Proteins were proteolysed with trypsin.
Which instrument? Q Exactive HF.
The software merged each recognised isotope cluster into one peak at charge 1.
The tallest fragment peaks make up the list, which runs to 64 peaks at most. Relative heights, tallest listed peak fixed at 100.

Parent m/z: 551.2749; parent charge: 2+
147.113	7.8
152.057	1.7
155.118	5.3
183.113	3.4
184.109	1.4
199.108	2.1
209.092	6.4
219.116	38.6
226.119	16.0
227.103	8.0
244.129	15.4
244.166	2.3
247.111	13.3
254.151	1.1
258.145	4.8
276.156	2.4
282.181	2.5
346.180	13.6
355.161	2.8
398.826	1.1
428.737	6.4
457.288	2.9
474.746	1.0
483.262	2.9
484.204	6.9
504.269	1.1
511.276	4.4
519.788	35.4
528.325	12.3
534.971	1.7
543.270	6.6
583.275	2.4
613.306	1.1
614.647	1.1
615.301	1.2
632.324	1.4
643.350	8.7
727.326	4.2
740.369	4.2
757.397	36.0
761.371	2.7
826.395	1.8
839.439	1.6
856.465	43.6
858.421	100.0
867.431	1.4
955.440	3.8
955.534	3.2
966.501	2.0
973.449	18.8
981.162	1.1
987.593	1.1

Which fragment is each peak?
147.113,y1
226.119,b2-18
227.103,b2-17
244.129,b2
258.145,y2-18
276.156,y2
355.161,b6-18(2+)
484.204,int(PEQE)
504.269,y4
583.275,int(PEQEV)
615.301,y5-17
632.324,y5
727.326,b6
761.371,y6
826.395,b7
858.421,y7
955.440,b8
973.449,y8

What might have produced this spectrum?
KDPEQEVEK (confidence 0.99)